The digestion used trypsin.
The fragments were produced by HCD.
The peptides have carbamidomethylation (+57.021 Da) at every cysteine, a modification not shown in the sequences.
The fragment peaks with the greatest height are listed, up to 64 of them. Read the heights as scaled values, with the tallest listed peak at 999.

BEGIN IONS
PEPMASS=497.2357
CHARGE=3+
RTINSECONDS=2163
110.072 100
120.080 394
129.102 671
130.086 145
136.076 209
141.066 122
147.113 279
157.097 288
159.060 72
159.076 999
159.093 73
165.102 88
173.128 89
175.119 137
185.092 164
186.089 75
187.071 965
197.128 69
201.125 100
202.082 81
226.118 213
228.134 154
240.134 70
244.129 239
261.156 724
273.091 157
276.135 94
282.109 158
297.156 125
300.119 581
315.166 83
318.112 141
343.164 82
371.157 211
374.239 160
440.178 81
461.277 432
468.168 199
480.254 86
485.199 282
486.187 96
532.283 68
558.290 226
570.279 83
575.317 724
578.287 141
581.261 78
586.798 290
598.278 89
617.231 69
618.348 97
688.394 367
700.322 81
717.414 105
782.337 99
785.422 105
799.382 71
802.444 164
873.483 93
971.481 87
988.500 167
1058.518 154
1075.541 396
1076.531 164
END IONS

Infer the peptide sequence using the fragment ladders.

Precursor neutral mass is 1488.685 Da (m/z 497.2357, charge state 3+).

y ions: C-terminus first, starting mass water plus a proton (19.018):
y1 147.113: +128.095 = K
y2 261.156: +114.043 = N
y3 374.239: +113.083 = L/I
y4 461.277: +87.038 = S
y5 575.317: +114.040 = N
y6 688.394: +113.077 = L/I
y7 802.444: +114.050 = N
y8 873.483: +71.039 = A
y9 988.500: +115.017 = D
y10 1075.541: +87.041 = S
From the last y ion up to MH+: 414.15 = a stretch of undetermined residues

Here is the b series, read from the N-terminus and starting from a proton (1.007):
b ion 187.071: +186.064 = a gap that may be W, or A + D, or E + G (this step gives no order)
b ion 318.112: +131.041 = M
b ion 617.231: +299.119 = a stretch of undetermined residues

The complement of y 1075.541 lies 97.05 from b 318.112: P

Sequence with mass gaps: {186.064}MPSDANLNSLNK. L is written for L/I.

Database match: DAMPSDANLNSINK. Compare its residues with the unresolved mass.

DA weighs 186.064, for the gap of 186.064.
Total: 1488.688 Da calculated, 1488.685 Da from the precursor.

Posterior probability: 99%
What each peak is:
y1-18	129.102
y1-17	130.086
y1	147.113
internal PS-28	157.097
a2	159.076
internal SI-28	173.128
internal PS	185.092
internal AN	186.089
b2	187.071
internal SI	201.125
internal NS	202.082
internal NL	228.134
y2-17	244.129
y2	261.156
internal PSD-18	282.109
internal LNS-18	297.156
internal PSD	300.119
internal LNS	315.166
b3	318.112
internal PSDA	371.157
y3	374.239
y4	461.277
internal PSDAN	485.199
y5-17	558.290
y5	575.317
y11-17^2+	578.287
y11^2+	586.798
b6	617.231
y6	688.394
y7-17	785.422
y7	802.444
y8	873.483
y9-17	971.481
y9	988.500
y10-17	1058.518
y10	1075.541